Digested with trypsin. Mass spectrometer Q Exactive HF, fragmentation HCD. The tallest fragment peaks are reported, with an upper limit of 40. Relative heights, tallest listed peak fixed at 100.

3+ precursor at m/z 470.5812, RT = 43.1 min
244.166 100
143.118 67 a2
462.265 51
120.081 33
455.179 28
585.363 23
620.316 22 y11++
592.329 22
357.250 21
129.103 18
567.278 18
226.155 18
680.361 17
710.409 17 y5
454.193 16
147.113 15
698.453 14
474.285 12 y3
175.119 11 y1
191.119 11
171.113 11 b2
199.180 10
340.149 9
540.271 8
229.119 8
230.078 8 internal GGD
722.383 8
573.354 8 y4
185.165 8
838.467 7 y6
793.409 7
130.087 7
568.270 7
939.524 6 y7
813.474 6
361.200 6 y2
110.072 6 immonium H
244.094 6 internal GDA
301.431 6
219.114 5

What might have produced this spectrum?
1. GIGGDATQHVLWR (99%)

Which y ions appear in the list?
y1, y2, y3, y4, y5, y6, y7 and y11.

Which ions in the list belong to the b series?
b2.

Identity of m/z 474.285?
The peak at m/z 474.285 belongs to y3, i.e. the last 3 residues (LWR), charge 1+.